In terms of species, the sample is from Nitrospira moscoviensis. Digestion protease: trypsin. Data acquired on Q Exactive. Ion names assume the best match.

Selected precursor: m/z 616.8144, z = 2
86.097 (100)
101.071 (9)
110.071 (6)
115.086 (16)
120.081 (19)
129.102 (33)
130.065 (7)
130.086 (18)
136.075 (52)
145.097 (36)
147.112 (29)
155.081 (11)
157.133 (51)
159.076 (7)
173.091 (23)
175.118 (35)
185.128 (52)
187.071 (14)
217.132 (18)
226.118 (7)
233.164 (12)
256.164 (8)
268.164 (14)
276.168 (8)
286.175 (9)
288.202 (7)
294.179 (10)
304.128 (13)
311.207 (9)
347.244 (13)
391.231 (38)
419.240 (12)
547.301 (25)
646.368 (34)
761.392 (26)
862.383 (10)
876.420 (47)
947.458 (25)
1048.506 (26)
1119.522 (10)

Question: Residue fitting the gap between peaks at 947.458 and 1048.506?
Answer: gap=101.048; residue=threonine (T); residue mass=101.048

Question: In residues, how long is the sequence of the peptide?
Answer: Its length is 11 residues.

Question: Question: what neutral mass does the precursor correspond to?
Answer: 1231.614 Da, i.e. (m/z − 1.00728) × 2.

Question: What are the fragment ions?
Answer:
- y1 +R, 175.118
- y2 +L, 288.202
- y3 +M, 419.240
- y4 +Q, 547.301
- y5 +V, 646.368
- y6 +D, 761.392
- y7 +D, 876.420
- y8 +A, 947.458
- y9 +T, 1048.506
- b2 +LA, 185.128
- b3 +T, 286.175
- b3-18, 268.164
- a2, 157.133
- internal-AT-28, 145.097
- internal-AT-18, 155.081
- internal-AD-28, 159.076
- internal-AT, 173.091
- internal-AD, 187.071
- imm. L/I, 86.097
- imm. Q, 101.071

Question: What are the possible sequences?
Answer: LATADDVQMLR, 99%

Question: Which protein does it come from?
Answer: DNA polymerase III subunit delta (holA, A0A0K2GJ29), residues 196 to 206.

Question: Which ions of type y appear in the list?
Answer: y1, y2, y3, y4, y5, y6, y7, y8 and y9.

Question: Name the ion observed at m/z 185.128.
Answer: For m/z 185.128, the assignment is b2: the first 2 residues (LA), charge 1+.